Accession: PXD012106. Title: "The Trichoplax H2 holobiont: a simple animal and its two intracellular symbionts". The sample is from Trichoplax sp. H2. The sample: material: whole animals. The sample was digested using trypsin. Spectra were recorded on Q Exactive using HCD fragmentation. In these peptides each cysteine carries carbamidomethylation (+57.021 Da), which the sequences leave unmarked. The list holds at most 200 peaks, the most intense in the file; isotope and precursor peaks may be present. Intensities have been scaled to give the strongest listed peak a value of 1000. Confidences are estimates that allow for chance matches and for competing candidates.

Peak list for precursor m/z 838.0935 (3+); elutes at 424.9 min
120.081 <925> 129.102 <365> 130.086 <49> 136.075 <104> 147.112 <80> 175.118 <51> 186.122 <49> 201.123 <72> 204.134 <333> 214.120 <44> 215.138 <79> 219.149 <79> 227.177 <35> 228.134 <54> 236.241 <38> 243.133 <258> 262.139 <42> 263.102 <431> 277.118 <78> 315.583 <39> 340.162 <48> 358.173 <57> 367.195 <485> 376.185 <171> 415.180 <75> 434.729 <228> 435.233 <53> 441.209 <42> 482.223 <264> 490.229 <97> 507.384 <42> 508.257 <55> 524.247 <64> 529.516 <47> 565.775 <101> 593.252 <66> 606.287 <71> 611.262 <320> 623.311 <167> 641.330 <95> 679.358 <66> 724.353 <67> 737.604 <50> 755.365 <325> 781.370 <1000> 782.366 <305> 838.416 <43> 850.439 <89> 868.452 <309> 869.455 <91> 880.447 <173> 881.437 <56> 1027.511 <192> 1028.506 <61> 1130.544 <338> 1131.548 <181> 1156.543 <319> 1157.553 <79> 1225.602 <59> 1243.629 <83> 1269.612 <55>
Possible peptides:
#1 NPQTTVNIFDLIEFVGIEDYGK: 0.98
PTMs: none; Theoretical neutral mass: 2511.2533 Da; Mass error: +2.1 ppm; Share of listed intensity explained: 88%; Bond coverage: 17 of 21; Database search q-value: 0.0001; Observed mass: 2511.259 Da
Matched peaks:
m/z 781.370: y7
m/z 120.081: immonium F
m/z 367.195: y3
m/z 263.102: internal-FD
m/z 129.102: y1-H2O
m/z 1130.544: b10
m/z 204.134: y2
m/z 755.365: b7
m/z 611.262: y5
m/z 1156.543: y10
m/z 868.452: b8
m/z 782.366: y7 iso1
m/z 482.223: y4
m/z 243.133: internal-IE
m/z 1027.511: y9
m/z 1131.548: b10 iso1
m/z 880.447: y8
m/z 376.185: internal-IFD
m/z 623.311: b6-H2O
m/z 136.075: immonium Y
m/z 490.229: internal-NIFD
m/z 641.330: b6
m/z 869.455: b8 iso1
m/z 850.439: b8-H2O
m/z 1243.629: b11
m/z 147.112: y1
m/z 215.138: internal-IE-CO
m/z 1157.553: y10 iso1
m/z 277.118: internal-EF
m/z 415.180: internal-GIED
m/z 201.123: internal-TV
m/z 724.353: y6
m/z 593.252: y5-H2O
m/z 524.247: b5-H2O
m/z 1028.506: y9 iso1
m/z 1225.602: b11-H2O
m/z 1269.612: y11
m/z 228.134: internal-NI
m/z 130.086: y1-NH3
m/z 186.122: y2-H2O
m/z 340.162: b3
m/z 214.120: internal-VN
m/z 441.209: b4
m/z 227.177: internal-LI